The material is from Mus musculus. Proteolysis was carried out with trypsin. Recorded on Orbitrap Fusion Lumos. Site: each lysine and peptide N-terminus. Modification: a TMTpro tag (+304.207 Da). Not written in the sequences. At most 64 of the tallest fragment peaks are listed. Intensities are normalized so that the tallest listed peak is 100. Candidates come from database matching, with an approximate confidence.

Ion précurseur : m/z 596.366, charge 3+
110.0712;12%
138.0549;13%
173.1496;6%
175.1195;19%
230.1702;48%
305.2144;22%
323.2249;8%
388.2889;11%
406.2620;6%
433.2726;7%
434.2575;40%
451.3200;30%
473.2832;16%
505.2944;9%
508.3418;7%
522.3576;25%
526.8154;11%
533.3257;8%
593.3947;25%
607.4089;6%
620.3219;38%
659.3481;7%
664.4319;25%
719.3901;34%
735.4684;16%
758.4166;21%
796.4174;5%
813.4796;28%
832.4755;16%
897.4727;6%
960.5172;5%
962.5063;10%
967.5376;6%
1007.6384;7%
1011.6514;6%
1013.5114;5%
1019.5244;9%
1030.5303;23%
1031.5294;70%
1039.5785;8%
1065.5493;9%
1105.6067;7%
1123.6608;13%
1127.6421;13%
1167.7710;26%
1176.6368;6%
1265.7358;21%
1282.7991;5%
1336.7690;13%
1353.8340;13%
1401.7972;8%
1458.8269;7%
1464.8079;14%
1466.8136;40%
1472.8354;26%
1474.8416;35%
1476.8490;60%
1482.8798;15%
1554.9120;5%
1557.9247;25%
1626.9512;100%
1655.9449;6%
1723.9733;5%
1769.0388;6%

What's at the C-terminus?
Lysine, i.e. K.

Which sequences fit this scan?
EADKAAAAK
Posterior probability: 99%
Could also be: -

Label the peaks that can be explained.
451.3200: y1; 522.3576: y2; 593.3947: y3; 664.4319: y4; 735.4684: y5; 1167.7710: y6; 1282.7991: y7; 1353.8340: y8; 434.2575: b1; 505.2944: b2; 620.3219: b3; 526.8154: b4^2; 1123.6608: b5; 1265.7358: b7; 1336.7690: b8; 406.2620: a1; 305.2144: intact tag

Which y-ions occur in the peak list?
y1, y2, y3, y4, y5, y6, y7 and y8.

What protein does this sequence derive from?
Brain acid soluble protein 1 (Basp1, Q91XV3), residues 73 to 81.

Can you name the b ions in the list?
b1, b2, b3, b4, b5, b7 and b8.